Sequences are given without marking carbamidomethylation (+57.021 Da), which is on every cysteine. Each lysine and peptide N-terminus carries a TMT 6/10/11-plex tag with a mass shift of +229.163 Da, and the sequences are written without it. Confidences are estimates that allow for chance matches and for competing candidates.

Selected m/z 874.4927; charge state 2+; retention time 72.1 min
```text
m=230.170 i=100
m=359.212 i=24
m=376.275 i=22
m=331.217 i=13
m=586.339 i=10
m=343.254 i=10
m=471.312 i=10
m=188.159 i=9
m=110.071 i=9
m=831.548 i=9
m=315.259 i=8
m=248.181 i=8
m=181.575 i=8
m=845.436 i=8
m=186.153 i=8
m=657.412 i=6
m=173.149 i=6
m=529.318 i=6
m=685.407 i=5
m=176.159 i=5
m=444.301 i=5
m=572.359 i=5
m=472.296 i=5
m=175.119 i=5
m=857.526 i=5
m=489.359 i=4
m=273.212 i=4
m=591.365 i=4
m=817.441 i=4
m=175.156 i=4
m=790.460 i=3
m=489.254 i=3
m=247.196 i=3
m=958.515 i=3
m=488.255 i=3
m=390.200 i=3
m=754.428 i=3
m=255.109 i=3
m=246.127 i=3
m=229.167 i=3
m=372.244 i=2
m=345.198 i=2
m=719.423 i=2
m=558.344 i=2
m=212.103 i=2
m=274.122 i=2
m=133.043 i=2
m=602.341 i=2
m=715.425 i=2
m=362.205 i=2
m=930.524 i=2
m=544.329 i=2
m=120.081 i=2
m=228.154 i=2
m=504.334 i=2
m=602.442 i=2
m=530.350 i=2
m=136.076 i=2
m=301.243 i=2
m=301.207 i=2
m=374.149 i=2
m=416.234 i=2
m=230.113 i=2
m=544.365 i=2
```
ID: EIGGVCIAQSQK, probability 0.99
Formula: C69[13C]8H132N18[15N]2O23S
Precursor mass error: +0.3 ppm
Share of listed intensity explained: 57%
Bond coverage: 11 of 11
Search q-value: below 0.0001
Taxon: Mus musculus
Order not shown by the fragments: none
Peak annotations:
133.043 → C(cam) immonium
230.170 → cleaved tag
331.217 → a1
359.212 → b1
374.149 → int(GGVC)
376.275 → y1
444.301 → a2
472.296 → b2
504.334 → y2
529.318 → b3
558.344 → a4
586.339 → b4
591.365 → y3
657.412 → a5
685.407 → b5
719.423 → y4
790.460 → y5
817.441 → a6
845.436 → b6
930.524 → a7
958.515 → b7

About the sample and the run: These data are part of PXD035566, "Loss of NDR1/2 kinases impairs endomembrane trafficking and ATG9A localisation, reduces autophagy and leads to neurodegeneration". Sample organism: Mus musculus. The sample: strain: C57BL/6J background; material: hippocampus; time: postnatal day 20; extract: total proteome (phospho-enrichment flow-through), high-pH reversed-phase fraction; tmt mix: 5 control and 5 Ndr1/2 double knockout hippocampi; fraction: high-pH fraction 4. Proteolysis was carried out with trypsin. Fragmentation: HCD; instrument: Orbitrap Eclipse.